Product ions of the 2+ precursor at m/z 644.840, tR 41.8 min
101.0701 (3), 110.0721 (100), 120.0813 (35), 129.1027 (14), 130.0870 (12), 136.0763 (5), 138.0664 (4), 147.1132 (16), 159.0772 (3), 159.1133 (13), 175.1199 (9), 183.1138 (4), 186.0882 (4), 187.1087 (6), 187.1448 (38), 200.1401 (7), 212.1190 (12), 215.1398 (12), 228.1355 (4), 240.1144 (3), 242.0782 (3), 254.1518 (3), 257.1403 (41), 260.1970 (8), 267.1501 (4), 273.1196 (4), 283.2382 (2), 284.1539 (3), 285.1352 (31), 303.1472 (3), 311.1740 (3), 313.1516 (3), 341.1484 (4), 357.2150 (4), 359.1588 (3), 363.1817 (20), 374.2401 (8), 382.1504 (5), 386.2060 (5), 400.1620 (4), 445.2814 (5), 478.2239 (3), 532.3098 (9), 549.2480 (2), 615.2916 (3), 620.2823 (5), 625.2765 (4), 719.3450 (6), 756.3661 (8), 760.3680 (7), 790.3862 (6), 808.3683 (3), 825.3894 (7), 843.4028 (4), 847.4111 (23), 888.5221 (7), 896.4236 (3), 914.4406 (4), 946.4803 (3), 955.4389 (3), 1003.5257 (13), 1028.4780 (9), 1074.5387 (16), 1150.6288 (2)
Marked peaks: a2 187.1448, y9 847.4111, y3 363.1817, y12 1074.5387, b2 215.1398, y1 175.1199, y7 719.3450, y8 790.3862, y6 620.2823, internal AGV 228.1355, y10 946.4803, y5 549.2480
Possible peptides: {"TIAGVGAVAADGMR": 0.99}
Formula: C53H93N17O18S; Monoisotopic mass: 1287.6605 Da; Cleavages seen: 9 of 13; Neutral mass: 1287.665 Da; Order not fixed by the main ion series: T1-I2, A3-G4, A10-D11, G12-M13

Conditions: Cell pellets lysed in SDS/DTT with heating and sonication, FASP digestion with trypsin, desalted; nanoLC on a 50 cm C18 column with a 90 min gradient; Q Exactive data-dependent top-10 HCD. Sample details: material: cell pellet. Digestion enzyme: trypsin. The instrument was Q Exactive.